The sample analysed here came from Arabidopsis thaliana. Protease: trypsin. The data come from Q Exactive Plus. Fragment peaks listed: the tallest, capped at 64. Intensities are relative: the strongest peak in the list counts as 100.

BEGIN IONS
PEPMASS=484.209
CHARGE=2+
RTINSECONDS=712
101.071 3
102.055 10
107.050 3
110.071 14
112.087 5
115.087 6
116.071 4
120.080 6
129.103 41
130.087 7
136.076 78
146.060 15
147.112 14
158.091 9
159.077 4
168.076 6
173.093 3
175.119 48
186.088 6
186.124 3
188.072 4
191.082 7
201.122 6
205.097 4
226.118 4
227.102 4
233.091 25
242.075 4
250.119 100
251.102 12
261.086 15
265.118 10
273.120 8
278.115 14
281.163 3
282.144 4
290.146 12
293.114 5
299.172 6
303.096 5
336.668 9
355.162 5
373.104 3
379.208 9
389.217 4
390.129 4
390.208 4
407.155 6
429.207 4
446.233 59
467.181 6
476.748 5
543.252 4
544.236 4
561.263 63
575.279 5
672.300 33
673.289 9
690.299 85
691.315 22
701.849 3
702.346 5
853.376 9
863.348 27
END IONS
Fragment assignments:
- 175.119: y1
- 290.146: y2
- 389.217: y3
- 446.233: y4
- 561.263: y5
- 690.299: y6
- 853.376: y7
- 278.115: b2
- 407.155: b3
- 158.091: y1-NH3
- 273.120: y2-NH3
- 429.207: y4-NH3
- 543.252: y5-H2O
- 544.236: y5-NH3
- 672.300: y6-H2O
- 673.289: y6-NH3
- 261.086: b2-NH3
- 390.129: b3-NH3
- 250.119: a2
- 265.118: internal-YE-CO
- 293.114: internal-YE
- 102.055: immonium E
- 112.087: immonium R-NH3
- 136.076: immonium Y
Assignment: NYEDGVDR
Confidence: 0.99
Mods: none
Matched intensity: 65%
Residues the ladder does not order: none